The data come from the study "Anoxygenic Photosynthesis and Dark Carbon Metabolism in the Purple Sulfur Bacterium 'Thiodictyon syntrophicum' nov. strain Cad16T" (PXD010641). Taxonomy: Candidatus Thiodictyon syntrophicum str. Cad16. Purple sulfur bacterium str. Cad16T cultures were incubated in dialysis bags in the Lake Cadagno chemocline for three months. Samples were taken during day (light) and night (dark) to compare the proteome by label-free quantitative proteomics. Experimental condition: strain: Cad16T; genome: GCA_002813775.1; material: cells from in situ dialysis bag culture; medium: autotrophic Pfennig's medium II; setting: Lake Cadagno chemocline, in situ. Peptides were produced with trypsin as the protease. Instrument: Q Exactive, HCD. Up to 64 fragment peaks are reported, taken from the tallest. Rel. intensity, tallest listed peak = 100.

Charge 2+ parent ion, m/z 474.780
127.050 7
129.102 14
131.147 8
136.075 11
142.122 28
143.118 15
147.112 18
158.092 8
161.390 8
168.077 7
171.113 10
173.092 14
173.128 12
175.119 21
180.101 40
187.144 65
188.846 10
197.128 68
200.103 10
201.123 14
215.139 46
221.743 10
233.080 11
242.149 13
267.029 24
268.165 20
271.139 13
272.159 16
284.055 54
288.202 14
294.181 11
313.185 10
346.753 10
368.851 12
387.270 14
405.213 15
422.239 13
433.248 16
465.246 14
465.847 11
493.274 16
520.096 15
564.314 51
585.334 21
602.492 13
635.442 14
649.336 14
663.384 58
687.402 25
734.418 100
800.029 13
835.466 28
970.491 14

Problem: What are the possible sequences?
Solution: ITAVAAQFK (confidence 99%)

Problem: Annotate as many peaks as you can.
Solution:
734.418 → y7
197.128 → b2-18
187.144 → a2
663.384 → y6
564.314 → y5
215.139 → b2
835.466 → y8
268.165 → b3-18
147.112 → y1
493.274 → y4
272.159 → int TAV
143.118 → int AV-28
405.213 → y3-17
173.092 → int TA
129.102 → y1-18
271.139 → int AAQ
242.149 → int AVA
422.239 → y3
294.181 → y2
313.185 → int AVAA
200.103 → int AQ
171.113 → int AV

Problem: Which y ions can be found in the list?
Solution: y1, y2, y3, y4, y5, y6, y7 and y8.